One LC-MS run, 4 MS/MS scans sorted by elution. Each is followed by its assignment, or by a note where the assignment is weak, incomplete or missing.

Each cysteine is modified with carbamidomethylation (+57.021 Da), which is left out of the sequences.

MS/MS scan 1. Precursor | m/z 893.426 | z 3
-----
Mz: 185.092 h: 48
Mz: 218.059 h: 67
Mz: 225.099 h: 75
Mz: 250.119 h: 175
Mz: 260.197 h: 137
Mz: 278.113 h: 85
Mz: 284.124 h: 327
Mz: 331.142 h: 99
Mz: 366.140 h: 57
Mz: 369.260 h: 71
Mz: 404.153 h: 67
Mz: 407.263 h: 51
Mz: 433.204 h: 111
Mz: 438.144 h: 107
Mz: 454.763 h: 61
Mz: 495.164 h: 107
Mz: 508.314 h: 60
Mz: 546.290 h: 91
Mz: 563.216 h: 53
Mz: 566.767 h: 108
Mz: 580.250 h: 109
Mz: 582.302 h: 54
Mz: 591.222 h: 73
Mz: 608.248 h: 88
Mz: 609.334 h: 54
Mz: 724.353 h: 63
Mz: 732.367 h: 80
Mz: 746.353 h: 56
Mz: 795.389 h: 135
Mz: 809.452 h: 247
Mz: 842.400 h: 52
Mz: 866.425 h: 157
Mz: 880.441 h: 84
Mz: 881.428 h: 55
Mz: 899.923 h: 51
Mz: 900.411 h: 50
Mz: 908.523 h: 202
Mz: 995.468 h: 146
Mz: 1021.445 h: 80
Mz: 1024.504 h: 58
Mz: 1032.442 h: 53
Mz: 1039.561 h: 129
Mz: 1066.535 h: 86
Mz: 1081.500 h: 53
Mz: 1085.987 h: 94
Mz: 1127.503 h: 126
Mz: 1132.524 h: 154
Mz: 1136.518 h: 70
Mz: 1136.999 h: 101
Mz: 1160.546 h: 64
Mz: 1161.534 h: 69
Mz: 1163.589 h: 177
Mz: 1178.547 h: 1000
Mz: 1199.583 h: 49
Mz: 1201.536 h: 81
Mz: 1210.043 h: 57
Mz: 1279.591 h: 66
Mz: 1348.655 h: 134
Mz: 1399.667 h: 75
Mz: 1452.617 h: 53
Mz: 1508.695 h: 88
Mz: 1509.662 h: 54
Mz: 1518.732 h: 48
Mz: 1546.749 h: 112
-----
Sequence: LVRPEVDVMCT[Formyl]AFHDNEETFLK
Est. probability: 0.90
Alternatives: nothing close
Modifications: formylation on T11
Explained intensity: 35%
Cleavages seen: 13 of 21
Residues whose order the peaks leave open: L1-R3, P4-D7, T11-A12, N16-E17, L21-K22
Explained peaks: 260.197 -> y2, 369.260 -> b3, 407.263 -> y3, 454.763 -> b8^2, 508.314 -> y4, 566.767 -> y9^2, 809.452 -> b7, 842.400 -> b14^2, 880.441 -> y7, 899.923 -> b15^2, 908.523 -> b8, 995.468 -> y8, 1021.445 -> b17^2, 1039.561 -> b9, 1085.987 -> b18^2, 1127.503 -> b19-H2O^2, 1132.524 -> y9, 1136.518 -> b19^2, 1199.583 -> b10, 1201.536 -> b20-NH3^2, 1210.043 -> b20^2, 1279.591 -> y10, 1399.667 -> b12, 1546.749 -> b13

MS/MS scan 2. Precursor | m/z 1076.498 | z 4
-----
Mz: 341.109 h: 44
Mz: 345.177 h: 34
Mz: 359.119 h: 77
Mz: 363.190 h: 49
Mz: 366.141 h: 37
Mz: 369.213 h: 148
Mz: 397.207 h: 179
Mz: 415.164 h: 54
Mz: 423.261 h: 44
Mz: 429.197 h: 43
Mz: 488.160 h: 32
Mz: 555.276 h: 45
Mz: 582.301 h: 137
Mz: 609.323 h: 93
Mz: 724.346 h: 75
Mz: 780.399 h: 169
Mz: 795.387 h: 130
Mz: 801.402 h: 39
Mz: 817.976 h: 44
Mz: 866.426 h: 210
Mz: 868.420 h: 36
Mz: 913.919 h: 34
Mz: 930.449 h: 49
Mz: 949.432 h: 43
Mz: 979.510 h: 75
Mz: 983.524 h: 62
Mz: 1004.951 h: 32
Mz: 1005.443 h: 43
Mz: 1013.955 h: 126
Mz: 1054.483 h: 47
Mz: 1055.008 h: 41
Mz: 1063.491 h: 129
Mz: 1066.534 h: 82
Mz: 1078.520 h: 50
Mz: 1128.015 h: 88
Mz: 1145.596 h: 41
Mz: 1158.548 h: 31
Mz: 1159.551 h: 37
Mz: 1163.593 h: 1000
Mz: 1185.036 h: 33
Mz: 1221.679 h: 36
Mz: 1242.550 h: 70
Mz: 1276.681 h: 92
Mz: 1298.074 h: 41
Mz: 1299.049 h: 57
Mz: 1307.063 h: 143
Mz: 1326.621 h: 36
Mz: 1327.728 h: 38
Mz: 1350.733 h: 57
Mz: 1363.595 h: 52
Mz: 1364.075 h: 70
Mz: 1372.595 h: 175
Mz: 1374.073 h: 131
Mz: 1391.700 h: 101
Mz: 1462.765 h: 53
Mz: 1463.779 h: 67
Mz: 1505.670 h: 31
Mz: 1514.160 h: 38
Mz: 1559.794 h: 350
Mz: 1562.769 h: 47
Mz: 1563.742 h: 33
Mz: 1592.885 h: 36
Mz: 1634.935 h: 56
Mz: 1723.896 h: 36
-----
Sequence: ECCEK[Acetyl]PLLEKSHCIAEVENDEMPADLPSLAADFVESK
Est. probability: 0.50
Alternatives: ECCEKPLLEK[Acetyl]SHCIAEVENDEMPADLPSLAADFVESK [0.25]; [Acetyl]-ECCEKPLLEKSHCIAEVENDEMPADLPSLAADFVESK [0.10]; something unlisted [0.15]
The peaks do not settle the modification site.
Explained peaks (best match): 341.109 -> int. END-H2O, 345.177 -> y3-H2O, 359.119 -> int. END, 363.190 -> y3, 369.213 -> int. PSLA, 397.207 -> int. EK[Acetyl]P, 415.164 -> int. MPAD, 429.197 -> int. AEVE, 488.160 -> int. ENDE, 555.276 -> int. PSLAAD, 582.301 -> y11^2, 609.323 -> y5, 724.346 -> y6, 780.399 -> y15^2, 795.387 -> y7, 866.426 -> y8, 913.919 -> b14^2, 949.432 -> b15^2, 979.510 -> y9, 1004.951 -> b16-H2O^2, 1005.443 -> b16-NH3^2, 1013.955 -> b16^2, 1054.483 -> b8-H2O, 1063.491 -> b17^2, 1066.534 -> y10, 1128.015 -> b18^2, 1145.596 -> y11-H2O, 1163.593 -> y11, 1185.036 -> b19^2, 1242.550 -> b20^2, 1276.681 -> y12, 1298.074 -> b21-H2O^2, 1307.063 -> b21^2, 1363.595 -> b22-H2O^2, 1364.075 -> b22-NH3^2, 1372.595 -> b22^2, 1391.700 -> y13, 1462.765 -> y14, 1463.779 -> y14 13C, 1514.160 -> b25^2, 1559.794 -> y15

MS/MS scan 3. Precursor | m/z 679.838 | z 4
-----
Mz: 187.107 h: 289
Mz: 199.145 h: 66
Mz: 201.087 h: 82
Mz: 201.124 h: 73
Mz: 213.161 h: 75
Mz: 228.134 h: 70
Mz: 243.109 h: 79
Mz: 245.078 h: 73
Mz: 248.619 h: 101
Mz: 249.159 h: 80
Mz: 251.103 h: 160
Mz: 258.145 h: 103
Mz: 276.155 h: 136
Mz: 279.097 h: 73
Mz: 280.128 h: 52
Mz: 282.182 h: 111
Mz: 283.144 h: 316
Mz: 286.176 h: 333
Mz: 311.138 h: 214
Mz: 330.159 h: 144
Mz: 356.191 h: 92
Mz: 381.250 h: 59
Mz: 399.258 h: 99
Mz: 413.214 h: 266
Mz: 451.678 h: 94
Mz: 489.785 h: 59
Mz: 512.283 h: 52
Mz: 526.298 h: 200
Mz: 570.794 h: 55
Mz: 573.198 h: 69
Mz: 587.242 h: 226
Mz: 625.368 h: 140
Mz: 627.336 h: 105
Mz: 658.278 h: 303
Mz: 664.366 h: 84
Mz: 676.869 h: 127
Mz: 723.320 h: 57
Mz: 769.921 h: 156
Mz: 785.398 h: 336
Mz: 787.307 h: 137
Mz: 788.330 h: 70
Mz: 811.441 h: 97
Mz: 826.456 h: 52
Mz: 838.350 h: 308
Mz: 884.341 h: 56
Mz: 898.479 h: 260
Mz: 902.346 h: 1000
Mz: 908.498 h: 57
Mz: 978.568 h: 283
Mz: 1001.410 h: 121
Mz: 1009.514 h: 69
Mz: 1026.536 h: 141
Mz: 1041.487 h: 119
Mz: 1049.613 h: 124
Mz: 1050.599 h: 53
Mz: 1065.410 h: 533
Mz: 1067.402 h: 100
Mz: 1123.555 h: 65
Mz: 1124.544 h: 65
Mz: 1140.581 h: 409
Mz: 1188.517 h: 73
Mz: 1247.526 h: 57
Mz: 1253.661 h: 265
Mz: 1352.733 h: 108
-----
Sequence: [Acetyl]-RMPCAEDYLSVVLNQLCVLHEK
Est. probability: 0.85
Alternatives: something unlisted [0.15]
Modifications: acetylation on the N-terminus
Explained intensity: 72%
Cleavages seen: 16 of 21
Residues whose order the peaks leave open: R1-M2, P3-C4, E6-D7, S10-V11, E21-K22
Explained peaks: 187.107 -> int. SV, 199.145 -> int. VV, 201.087 -> int. AE, 201.124 -> int. LS, 213.161 -> int. VL, 228.134 -> int. LN, 243.109 -> int. NQ, 245.078 -> int. ED, 251.103 -> int. DY-CO, 258.145 -> y2-H2O, 276.155 -> y2, 279.097 -> int. DY, 286.176 -> int. SVV, 330.159 -> b2, 356.191 -> int. LNQ, 399.258 -> int. LSVV, 413.214 -> y3, 451.678 -> b7^2, 526.298 -> y4, 570.794 -> y9^2, 573.198 -> int. PCAED, 587.242 -> b4, 625.368 -> y5, 627.336 -> y10^2, 658.278 -> b5, 676.869 -> y11^2, 769.921 -> y13^2, 785.398 -> y6, 826.456 -> y14^2, 884.341 -> b7-H2O, 898.479 -> y7, 902.346 -> b7, 1009.514 -> y8-NH3, 1026.536 -> y8, 1065.410 -> b8, 1123.555 -> y9-NH3, 1140.581 -> y9, 1247.526 -> b10-H2O, 1253.661 -> y10, 1352.733 -> y11

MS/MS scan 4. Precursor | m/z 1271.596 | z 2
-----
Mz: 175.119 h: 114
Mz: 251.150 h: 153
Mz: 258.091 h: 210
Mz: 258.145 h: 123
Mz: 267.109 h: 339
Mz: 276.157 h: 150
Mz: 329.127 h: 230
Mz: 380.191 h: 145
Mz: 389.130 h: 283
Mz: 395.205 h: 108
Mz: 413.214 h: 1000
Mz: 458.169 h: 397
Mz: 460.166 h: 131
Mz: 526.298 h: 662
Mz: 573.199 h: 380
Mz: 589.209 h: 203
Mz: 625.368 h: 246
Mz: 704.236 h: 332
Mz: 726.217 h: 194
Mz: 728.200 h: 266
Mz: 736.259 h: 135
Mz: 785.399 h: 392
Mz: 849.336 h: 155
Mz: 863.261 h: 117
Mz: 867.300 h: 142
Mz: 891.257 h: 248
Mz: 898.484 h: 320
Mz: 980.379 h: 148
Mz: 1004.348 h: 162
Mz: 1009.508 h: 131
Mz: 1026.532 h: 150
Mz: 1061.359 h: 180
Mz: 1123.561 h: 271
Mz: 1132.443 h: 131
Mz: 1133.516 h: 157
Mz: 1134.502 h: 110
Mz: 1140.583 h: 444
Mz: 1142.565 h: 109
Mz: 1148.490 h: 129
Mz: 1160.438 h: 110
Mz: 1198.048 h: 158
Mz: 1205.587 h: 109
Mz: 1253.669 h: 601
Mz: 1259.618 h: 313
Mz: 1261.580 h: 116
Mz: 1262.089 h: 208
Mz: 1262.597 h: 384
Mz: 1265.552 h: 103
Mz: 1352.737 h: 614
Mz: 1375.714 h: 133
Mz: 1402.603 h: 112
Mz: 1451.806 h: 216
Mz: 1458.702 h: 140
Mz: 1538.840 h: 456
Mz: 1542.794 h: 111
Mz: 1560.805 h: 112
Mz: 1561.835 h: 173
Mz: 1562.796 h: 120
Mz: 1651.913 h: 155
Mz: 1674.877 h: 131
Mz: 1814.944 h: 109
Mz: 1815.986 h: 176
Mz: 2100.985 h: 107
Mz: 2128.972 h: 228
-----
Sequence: MPCAEDYLSVVLNQLCVLHEK, carrying an aluminium ion in place of three protons (+23.958 Da) at an undetermined site
Est. probability: 0.90
Alternatives: nothing close
Explained peaks: 251.150 -> int. LH, 258.091 -> int. PC, 258.145 -> y2-H2O, 267.109 -> int. HE, 276.157 -> y2, 329.127 -> int. PCA, 380.191 -> int. LHE, 389.130 -> b3, 395.205 -> y3-H2O, 413.214 -> y3, 458.169 -> int. PCAE, 460.166 -> b4, 526.298 -> y4, 589.209 -> b5, 625.368 -> y5, 728.200 -> b6, 785.399 -> y6, 863.261 -> a7, 891.257 -> b7, 898.484 -> y7, 1004.348 -> b8, 1009.508 -> y8-NH3, 1026.532 -> y8, 1123.561 -> y9-NH3, 1140.583 -> y9, 1253.669 -> y10, 1262.597 -> p-H2O^2, 1352.737 -> y11, 1402.603 -> b12, 1451.806 -> y12, 1538.840 -> y13, 1651.913 -> y14

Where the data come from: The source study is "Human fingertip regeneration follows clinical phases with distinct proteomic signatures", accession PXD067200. The material is from Homo sapiens. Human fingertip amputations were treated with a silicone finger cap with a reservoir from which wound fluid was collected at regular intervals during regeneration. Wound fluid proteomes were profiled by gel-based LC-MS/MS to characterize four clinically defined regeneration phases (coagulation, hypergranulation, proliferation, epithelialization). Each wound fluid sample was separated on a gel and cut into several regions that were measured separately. Sample details: material: wound fluid; clinical group: fingertip amputation wound; treatment: silicone finger cap. The peptides result from digestion with trypsin. The peptides were measured on Q Exactive HF.